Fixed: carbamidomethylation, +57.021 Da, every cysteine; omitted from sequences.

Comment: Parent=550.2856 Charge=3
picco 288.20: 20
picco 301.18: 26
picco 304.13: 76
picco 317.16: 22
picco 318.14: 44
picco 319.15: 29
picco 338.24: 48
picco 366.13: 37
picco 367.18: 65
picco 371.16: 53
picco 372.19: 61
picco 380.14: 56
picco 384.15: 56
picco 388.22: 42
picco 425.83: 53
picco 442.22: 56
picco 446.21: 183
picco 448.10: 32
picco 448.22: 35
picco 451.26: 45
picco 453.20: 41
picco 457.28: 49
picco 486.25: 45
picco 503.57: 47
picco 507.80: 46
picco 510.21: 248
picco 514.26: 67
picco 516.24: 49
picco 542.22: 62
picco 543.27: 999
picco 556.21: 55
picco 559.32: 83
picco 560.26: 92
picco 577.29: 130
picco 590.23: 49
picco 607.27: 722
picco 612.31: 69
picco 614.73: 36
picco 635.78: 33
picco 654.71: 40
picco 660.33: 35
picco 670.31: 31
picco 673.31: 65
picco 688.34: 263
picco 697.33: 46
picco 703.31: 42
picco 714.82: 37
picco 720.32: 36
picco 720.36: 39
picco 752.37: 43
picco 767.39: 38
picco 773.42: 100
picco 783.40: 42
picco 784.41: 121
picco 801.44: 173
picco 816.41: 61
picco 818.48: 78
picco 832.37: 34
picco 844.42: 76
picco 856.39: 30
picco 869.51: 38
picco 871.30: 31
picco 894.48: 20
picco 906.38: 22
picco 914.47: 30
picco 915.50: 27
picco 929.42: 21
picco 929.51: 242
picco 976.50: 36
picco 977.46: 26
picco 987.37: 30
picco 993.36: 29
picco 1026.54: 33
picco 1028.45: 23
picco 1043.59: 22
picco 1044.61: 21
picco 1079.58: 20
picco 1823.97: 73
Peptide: LKPGYLEQLPGMM(+15.99)R
Probability: 60%
Next best: LKPGYLEQLPGM(+15.99)MR (40%)
The site of the modification is ambiguous.
Protein: Glutathione S-transferase Mu 7 (Gstm7, Q80W21)
Measured neutral mass: 1647.835 Da
Assigned peaks, taking the likeliest candidate: 304.13 is y5^2; 446.21 is y4-CH4SO; 453.20 is y3; 510.21 is y4; 543.27 is y5-CH4SO; 559.32 is b5; 590.23 is y5-NH3; 607.27 is y5; 703.31 is y6-NH3; 720.36 is y6; 784.41 is b7-NH3; 801.44 is b7; 929.51 is b8; 977.46 is y8; 1026.54 is y9-CH4SO

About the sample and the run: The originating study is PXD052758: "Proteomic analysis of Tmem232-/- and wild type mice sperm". This sample is of Mus musculus origin. The sample: material: sperm from caudal epididymis; time: 8 weeks old; multiplexed genotypes: Tmem232 knockout and wild type. Peptides were produced with trypsin as the protease. The instrument in this experiment was timsTOF Pro. Multiply charged fragments may be listed at their singly charged m/z, since the data were charge-deconvoluted.